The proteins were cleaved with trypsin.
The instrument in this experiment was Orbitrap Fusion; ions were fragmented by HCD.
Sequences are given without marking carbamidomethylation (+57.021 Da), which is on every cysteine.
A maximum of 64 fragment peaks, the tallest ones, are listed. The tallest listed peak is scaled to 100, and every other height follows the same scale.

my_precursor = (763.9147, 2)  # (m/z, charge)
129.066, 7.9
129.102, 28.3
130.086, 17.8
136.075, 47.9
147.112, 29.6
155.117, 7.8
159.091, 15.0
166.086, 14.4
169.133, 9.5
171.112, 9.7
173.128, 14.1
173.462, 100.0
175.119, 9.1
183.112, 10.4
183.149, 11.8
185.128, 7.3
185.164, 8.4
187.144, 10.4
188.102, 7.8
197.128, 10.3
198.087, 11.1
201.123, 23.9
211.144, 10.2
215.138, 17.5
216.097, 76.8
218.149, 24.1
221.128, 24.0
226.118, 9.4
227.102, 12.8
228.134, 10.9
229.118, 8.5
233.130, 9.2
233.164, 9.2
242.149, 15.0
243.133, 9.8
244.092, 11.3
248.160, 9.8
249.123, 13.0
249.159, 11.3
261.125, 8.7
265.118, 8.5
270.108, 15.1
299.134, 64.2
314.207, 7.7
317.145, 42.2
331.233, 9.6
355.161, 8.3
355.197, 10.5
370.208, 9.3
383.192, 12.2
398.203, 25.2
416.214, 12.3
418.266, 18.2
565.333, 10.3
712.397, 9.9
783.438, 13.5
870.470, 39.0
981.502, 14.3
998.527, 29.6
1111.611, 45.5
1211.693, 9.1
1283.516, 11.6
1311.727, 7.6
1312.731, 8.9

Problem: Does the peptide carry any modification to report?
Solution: No modifications to list.

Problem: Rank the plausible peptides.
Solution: TNTVLQSAFFSIAK
Chance of being right: 99%

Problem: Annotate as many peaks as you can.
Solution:
y1-H2O: 129.102
y1-NH3: 130.086
y1: 147.112
int(IA): 185.128
a2: 188.102
b2-H2O: 198.087
y2-NH3: 201.123
b2: 216.097
y2: 218.149
int(LQ): 242.149
b3-H2O: 299.134
y3-NH3: 314.207
b3: 317.145
y3: 331.233
b4-H2O: 398.203
b4: 416.214
y4: 418.266
y5: 565.333
y6: 712.397
y7: 783.438
y8: 870.470
y9-NH3: 981.502
y9: 998.527
y10: 1111.611
y12: 1311.727
y12 iso1: 1312.731

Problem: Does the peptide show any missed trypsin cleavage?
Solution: No site was missed.

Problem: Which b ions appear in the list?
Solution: b2, b3 and b4.

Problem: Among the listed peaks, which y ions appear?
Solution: y1, y2, y3, y4, y5, y6, y7, y8, y9, y10 and y12.

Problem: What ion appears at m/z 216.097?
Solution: For m/z 216.097, the assignment is b2: the first 2 residues (TN), charge 1+.